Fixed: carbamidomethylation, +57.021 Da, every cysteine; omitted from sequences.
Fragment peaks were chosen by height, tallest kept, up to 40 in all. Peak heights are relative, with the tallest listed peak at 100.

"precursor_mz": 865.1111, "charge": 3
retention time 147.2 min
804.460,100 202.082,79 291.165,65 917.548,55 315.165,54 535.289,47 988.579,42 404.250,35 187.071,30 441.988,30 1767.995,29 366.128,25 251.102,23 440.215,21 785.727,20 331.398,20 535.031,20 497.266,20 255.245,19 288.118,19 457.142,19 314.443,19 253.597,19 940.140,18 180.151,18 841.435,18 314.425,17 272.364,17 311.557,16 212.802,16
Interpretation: SNLYQDDAVTGEAAGLALGLVMLGSK 0.90
Precursor error: +0.4 ppm; Intensity explained: 57%; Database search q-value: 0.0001; Source protein: 26S proteasome non-ATPase regulatory subunit 1 (PSMD1, A0A671Z475); Neutral mass: 2592.311 Da; Order not shown by the fragments: S1-N2, Y4-L16, G19-V21, G24-K26
Identified fragments:
804.460,100[y(8)] 202.082,79[b(2)] 291.165,65[y(3)] 917.548,55[y(9)] 315.165,54[b(3)] 535.289,47[y(5)] 988.579,42[y(10)] 404.250,35[y(4)] 187.071,30[internal-DA] 441.988,30[?] 1767.995,29[?] 366.128,25[?] 251.102,23[?] 440.215,21[?] 785.727,20[?] 331.398,20[?] 535.031,20[?] 497.266,20[?] 255.245,19[?] 288.118,19[internal-TGE] 457.142,19[?] 314.443,19[?] 253.597,19[?] 940.140,18[?] 180.151,18[?] 841.435,18[?] 314.425,17[?] 272.364,17[?] 311.557,16[?] 212.802,16[?]

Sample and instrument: In terms of species, the sample is from Sparus aurata. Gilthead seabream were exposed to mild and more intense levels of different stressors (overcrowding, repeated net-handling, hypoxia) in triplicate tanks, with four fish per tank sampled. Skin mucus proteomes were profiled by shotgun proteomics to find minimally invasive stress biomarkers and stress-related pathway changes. Sample conditions: material: skin mucus; treatment: hypoxia. Proteins were proteolysed with trypsin. Analysis was carried out on Q Exactive.